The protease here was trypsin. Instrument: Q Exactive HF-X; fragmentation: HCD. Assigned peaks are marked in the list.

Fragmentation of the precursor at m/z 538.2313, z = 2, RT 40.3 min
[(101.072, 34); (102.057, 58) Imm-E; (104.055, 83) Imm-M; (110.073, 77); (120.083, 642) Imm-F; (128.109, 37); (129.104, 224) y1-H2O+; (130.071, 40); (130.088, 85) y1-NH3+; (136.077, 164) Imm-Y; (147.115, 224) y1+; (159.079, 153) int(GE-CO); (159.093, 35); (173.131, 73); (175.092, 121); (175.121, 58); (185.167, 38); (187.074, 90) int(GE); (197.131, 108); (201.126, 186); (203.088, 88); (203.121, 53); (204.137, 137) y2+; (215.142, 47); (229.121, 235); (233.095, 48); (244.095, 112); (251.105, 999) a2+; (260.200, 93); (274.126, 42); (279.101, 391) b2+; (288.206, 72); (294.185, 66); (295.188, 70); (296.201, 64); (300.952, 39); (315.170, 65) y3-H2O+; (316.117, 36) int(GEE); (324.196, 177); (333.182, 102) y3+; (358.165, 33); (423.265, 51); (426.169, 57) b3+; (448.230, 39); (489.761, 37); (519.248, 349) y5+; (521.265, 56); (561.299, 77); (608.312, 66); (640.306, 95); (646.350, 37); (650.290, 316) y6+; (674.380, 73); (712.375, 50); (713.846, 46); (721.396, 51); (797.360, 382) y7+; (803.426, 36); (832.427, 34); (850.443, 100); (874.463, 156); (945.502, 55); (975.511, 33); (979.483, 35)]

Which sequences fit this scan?
DYFMGEEGK (0.99)

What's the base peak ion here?
The peak at m/z 251.105 is the ion a2+, which here means the first 2 residues (DY), charge 1+, minus CO.

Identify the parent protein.
DNA repair exonuclease family protein YhaO (C122C_0296, A0ABM9V1I1, Leuconostoc gasicomitatum), residues 363 to 371; the same sequence is also encoded elsewhere (other genes: 1).